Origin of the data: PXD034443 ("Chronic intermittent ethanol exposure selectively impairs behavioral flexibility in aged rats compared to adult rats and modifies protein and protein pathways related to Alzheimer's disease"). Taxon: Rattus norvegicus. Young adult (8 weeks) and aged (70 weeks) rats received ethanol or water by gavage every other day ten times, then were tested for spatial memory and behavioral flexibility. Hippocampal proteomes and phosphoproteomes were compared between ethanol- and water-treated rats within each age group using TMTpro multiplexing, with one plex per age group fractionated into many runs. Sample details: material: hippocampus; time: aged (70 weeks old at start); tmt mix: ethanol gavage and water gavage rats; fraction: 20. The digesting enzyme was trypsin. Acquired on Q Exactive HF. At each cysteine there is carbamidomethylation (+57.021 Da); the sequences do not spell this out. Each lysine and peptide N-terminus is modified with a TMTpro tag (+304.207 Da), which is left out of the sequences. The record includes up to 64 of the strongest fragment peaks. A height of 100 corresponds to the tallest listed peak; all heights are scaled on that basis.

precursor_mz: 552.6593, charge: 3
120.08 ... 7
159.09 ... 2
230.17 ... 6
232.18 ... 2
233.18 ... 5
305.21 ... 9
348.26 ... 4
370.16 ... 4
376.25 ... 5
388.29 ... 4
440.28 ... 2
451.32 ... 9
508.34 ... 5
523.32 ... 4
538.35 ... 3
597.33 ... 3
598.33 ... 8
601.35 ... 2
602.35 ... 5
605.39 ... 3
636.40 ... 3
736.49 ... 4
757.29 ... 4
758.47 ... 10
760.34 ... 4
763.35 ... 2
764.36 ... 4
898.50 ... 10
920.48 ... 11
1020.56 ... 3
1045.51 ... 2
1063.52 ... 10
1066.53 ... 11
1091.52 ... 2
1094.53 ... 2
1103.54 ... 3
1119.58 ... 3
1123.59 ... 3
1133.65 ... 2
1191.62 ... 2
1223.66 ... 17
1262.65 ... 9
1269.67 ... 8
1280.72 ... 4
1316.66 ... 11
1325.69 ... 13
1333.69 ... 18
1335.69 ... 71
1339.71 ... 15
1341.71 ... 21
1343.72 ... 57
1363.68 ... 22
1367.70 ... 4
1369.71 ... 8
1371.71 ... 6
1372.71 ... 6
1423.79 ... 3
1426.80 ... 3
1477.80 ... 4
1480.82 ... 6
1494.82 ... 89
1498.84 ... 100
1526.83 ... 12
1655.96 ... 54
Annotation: 120.08 (immonium F), 305.21 (tag ion), 348.26 (a1), 376.25 (b1), 451.32 (y1), 523.32 (b2), 538.35 (y2), 636.40 (b3), 736.49 (y4), 920.48 (b5), 1020.56 (y6), 1133.65 (y7), 1280.72 (y8), 1655.96 (parent)
Best match: AFLFDVVSK with a sodium ion in place of a proton (+21.982 Da) (unlocalised), probability 0.40; other, probability 0.60